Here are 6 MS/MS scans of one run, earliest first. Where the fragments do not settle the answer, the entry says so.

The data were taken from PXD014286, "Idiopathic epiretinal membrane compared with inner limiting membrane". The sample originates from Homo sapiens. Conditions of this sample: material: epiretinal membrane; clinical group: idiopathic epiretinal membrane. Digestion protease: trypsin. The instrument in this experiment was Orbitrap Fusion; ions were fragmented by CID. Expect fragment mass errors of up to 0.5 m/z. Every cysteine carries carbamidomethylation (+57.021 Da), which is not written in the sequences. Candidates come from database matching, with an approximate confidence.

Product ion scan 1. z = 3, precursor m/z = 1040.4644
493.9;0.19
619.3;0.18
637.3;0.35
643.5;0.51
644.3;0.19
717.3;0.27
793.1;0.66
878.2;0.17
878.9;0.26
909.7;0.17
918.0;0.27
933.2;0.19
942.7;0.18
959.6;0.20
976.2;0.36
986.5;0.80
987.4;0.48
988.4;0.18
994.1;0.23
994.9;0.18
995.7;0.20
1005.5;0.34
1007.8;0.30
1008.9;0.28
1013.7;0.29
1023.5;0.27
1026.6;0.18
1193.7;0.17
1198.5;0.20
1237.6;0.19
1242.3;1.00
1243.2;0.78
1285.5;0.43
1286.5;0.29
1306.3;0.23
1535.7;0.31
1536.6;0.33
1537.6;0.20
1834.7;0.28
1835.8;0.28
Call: GP[Oxidation]P[Oxidation]GPAGAP[Oxidation]GPQGFQGNP[Oxidation]GEP[Oxidation]GEP[Oxidation]GVSGPM[Oxidation]GPR
Match confidence: 25%
Lower-ranked matches: something else - 75%
Neutral mass: 3118.371 Da
Peaks accounted for: 717.3 is y7; 986.5 is y10; 493.9 is y10^2; 1285.5 is y13; 643.5 is y13^2; 793.1 is y16^2; 878.2 is y18^2; 942.7 is y19^2; 1242.3 is y25^2; 1306.3 is y27^2; 637.3 is b8; 1535.7 is b17; 1834.7 is b20; 918.0 is b20^2; 619.3 is b8-H2O; 994.1 is b22-H2O^2; 987.4 is y10+i; 1286.5 is y13+i; 1536.6 is b17+i; 1835.8 is b20+i

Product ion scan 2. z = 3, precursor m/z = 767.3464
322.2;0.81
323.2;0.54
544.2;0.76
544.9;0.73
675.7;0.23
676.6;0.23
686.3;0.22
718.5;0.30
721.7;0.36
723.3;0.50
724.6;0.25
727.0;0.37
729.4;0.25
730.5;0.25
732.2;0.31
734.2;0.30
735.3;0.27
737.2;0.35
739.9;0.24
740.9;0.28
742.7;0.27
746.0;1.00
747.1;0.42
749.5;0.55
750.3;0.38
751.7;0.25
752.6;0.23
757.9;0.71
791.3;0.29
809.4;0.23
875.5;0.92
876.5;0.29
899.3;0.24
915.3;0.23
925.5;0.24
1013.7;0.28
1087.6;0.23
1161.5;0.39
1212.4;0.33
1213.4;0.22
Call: EGYTVCVDCQPPAM[Oxidation]NSVSLR via the M+1 peak
Match confidence: 20%
Lower-ranked matches: EGYTVCVDCQPP[Oxidation]AMNSVSLR via the M+1 peak - 20%; EGYTVCVDCQP[Oxidation]PAMNSVSLR via the M+1 peak - 20%; something else - 40%
Positional isomers that this scan does not fully resolve.
Neutral mass: 2299.017 Da (M+1 peak)
Peaks accounted for (top candidate): 1087.6 is y10; 544.2 is y10^2; 746.0 is y13^2; 875.5 is y15^2; 809.4 is b7; 1212.4 is b10; 791.3 is b7-H2O; 730.5 is b13-H2O^2; 322.2 is a3; 1213.4 is b10+i

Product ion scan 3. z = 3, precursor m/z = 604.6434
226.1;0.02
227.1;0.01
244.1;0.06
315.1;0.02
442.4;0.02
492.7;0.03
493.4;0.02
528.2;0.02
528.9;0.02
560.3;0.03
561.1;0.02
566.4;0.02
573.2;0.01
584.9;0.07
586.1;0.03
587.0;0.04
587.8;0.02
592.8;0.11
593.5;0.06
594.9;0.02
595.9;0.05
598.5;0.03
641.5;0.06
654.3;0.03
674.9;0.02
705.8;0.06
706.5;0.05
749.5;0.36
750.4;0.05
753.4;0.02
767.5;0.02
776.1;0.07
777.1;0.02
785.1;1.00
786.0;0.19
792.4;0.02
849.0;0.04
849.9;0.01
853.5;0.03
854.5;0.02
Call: DQASQ[Deamidated]LLAGTEATLGHAK
Match confidence: 85%
Lower-ranked matches: something else - 15%
Monoisotopic mass: 1810.9061 Da
Neutral mass: 1810.908 Da
Order not shown by the fragments: S4-Q5, A8-K18
Peaks accounted for: 528.2 is y11^2; 641.5 is y13^2; 749.5 is y15^2; 785.1 is y16^2; 849.0 is y17^2; 244.1 is b2; 315.1 is b3

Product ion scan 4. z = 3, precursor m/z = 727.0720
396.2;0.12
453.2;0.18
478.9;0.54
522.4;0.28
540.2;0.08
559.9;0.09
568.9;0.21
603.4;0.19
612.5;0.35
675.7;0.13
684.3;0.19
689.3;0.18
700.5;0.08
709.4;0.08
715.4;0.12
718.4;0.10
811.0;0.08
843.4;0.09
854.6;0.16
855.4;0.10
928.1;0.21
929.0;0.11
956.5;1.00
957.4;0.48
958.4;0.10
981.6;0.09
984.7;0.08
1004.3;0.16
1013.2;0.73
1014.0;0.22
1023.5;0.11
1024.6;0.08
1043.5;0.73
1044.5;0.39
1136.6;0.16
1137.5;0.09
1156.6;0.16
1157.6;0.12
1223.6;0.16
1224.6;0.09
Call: GPP[Oxidation]GKP[Oxidation]GLSSLLSP[Oxidation]GDINLLAK
Match confidence: 40%
Lower-ranked matches: something else - 60%
Neutral mass: 2178.194 Da
Peaks accounted for: 843.4 is y8; 956.5 is y9; 478.9 is y9^2; 1043.5 is y10; 522.4 is y10^2; 1156.6 is y11; 928.1 is y18^2; 1013.2 is y20^2; 675.7 is y20^3; 453.2 is b5; 1023.5 is b11; 1136.6 is b12; 568.9 is b12^2; 1223.6 is b13; 612.5 is b13^2; 981.6 is b20^2; 540.2 is y5-H2O; 718.4 is b8-H2O; 559.9 is b12-H2O^2; 603.4 is b13-H2O^2; 957.4 is y9+i; 1024.6 is b11+i; 1044.5 is y10+i; 1137.5 is b12+i; 1157.6 is y11+i; 1224.6 is b13+i

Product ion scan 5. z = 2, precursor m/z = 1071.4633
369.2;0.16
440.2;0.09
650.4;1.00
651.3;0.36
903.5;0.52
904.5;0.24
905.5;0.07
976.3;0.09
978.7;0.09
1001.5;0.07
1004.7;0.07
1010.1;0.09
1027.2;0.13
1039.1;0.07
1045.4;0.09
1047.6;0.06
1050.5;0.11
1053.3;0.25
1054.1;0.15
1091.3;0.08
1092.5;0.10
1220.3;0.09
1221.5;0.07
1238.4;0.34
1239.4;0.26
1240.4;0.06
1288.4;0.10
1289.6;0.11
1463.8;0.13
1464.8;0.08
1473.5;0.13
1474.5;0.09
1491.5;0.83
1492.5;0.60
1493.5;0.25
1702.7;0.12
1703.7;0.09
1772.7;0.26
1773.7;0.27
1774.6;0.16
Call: no confident match
Neutral mass: 2140.912 Da

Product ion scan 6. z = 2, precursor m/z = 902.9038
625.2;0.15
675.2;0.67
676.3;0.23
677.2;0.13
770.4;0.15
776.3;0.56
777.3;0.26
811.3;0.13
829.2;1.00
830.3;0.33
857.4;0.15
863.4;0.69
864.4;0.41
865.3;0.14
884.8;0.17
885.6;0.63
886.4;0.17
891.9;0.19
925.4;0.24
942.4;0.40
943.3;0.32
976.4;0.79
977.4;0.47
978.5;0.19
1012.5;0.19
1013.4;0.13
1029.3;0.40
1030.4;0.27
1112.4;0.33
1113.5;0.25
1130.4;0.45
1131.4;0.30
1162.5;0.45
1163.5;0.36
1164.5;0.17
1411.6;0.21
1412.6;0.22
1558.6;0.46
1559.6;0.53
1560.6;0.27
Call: NDYSYWLSTPALM[Oxidation]PM
Match confidence: 90%
Monoisotopic mass: 1803.7848 Da
Neutral mass: 1803.793 Da
Order not shown by the fragments: N1-Y3, S4-Y5, P10-L12, P14-M15
Peaks accounted for: 675.2 is y6; 776.3 is y7; 863.4 is y8; 976.4 is y9; 1162.5 is y10; 1412.6 is y12; 829.2 is b6; 942.4 is b7; 1029.3 is b8; 1130.4 is b9; 1411.6 is b12; 1558.6 is b13; 625.2 is b5-H2O; 811.3 is b6-H2O; 925.4 is b7-NH3; 1112.4 is b9-H2O; 676.3 is y6+i; 777.3 is y7+i; 830.3 is b6+i; 864.4 is y8+i; 977.4 is y9+i; 1030.4 is b8+i; 1113.5 is b9-H2O+i; 1131.4 is b9+i; 1163.5 is y10+i; 1559.6 is b13+i